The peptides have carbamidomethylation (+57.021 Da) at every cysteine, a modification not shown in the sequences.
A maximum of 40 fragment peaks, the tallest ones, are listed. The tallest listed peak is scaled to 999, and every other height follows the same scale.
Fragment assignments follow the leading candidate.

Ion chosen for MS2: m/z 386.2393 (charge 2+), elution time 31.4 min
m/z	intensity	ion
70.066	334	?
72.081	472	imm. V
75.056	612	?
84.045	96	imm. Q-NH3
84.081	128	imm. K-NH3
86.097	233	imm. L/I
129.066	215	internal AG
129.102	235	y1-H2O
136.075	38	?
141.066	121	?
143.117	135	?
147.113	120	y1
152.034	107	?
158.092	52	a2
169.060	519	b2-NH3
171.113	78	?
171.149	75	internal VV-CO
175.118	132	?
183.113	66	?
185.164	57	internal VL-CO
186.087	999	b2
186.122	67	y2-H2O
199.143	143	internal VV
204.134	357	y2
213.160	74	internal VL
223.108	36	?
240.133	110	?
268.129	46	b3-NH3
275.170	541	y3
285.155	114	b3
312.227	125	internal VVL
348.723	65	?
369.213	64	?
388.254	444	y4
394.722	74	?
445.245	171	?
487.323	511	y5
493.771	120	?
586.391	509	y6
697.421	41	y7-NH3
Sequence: GQVVLAGK [99%]
Mods: none | Theoretical neutral mass: 770.4650 Da | Precursor error: -1.3 ppm | Cleavages seen: 6 of 7 | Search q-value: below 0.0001 | Protein match: DUF1416 domain-containing protein (RAM_46230, A0A9R0UE84) | Protein's organism: Amycolatopsis mediterranei | Precursor neutral mass: 770.464 Da

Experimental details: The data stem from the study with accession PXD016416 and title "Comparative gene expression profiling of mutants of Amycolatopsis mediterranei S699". Species sampled: Amycolatopsis mediterranei S699. Sample conditions: material: cells. Protease for the digest: trypsin. What were the spectra measured on? Q Exactive.